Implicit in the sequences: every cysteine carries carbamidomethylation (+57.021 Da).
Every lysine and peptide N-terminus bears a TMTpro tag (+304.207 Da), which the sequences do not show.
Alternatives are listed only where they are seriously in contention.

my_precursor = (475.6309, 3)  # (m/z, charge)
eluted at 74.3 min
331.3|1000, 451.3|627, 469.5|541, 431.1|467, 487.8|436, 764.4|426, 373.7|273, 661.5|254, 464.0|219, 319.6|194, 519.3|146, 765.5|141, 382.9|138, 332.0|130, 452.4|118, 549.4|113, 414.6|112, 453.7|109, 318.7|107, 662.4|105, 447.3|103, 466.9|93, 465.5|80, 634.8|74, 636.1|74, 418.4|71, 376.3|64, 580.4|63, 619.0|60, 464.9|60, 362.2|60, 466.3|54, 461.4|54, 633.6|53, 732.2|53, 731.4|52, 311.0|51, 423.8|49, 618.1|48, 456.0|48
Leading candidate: MLSQPLK
Posterior probability: 0.90
Error: -0.7 ppm
Cleavages seen: 5 of 6
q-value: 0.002
Protein match: Serine hydroxymethyltransferase, cytosolic (Shmt1, P50431)
Protein's organism: Mus musculus
Precursor neutral mass: 1423.871 Da
Ions assigned: 318.7 (b3 2+) | 331.3 (y3 2+) | 373.7 (b4-H2O 2+) | 382.9 (b4 2+) | 431.1 (b5 2+) | 451.3 (y1) | 452.4 (y1 13C) | 469.5 (parent-H2O 3+) | 487.8 (b6 2+) | 549.4 (b2) | 661.5 (y3) | 662.4 (y3 13C) | 764.4 (b4) | 765.5 (b4 13C)

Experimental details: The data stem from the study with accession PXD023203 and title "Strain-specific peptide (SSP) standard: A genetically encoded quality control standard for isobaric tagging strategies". The sample under study is from Mus musculus. Recorded for this sample: material: liver; mixed channels: liver from 8 mouse strains (129S1/SvImJ, A/J, C57BL/6J, CAST/EiJ, NOD/ShiLtJ, NZO/HlLtJ, PWK/PhJ, WSB/EiJ). Protein cleavage by trypsin. Instrument: Orbitrap Eclipse; fragmentation: CID. Fragments were measured at unit resolution, so match them within 0.5 m/z.